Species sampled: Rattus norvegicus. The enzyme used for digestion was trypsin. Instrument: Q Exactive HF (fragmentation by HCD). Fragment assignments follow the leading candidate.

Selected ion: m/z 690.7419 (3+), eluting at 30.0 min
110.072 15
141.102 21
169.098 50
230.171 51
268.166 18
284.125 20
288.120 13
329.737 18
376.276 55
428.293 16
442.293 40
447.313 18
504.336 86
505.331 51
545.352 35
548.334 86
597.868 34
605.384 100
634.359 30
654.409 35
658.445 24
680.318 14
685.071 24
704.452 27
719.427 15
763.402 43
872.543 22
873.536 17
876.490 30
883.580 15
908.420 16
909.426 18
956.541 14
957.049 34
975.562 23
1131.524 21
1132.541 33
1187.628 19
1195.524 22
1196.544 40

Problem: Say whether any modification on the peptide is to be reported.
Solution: Yes. Modification list: a TMT 6/10/11-plex tag on the N-terminus, a TMT 6/10/11-plex tag on K2 and a TMT 6/10/11-plex tag on K12.

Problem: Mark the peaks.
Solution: cleaved tag = 230.171, b2^2 = 329.737, y1 = 376.276, b4^2 = 442.293, b6^2 = 548.334, b7^2 = 597.868, y3 = 634.359, b8^2 = 654.409, precursor-17^3 = 685.071, y4 = 763.402, y5 = 876.490, b4 = 883.580, y6 = 975.562, y8 = 1187.628

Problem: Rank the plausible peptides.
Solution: [TMT6plex]-AK[TMT6plex]PQPDVLEEEK[TMT6plex] - 0.99
Probable co-eluting peptide: [TMT6plex]-M[Oxidation]SESLDTADPAVTGAK[TMT6plex], 3+, precursor 689.69. Ions: y2 = 447.313, y3 = 504.336, y4 = 605.384, b4 = 680.318, y5 = 704.452, y7 = 872.543, b6 = 908.420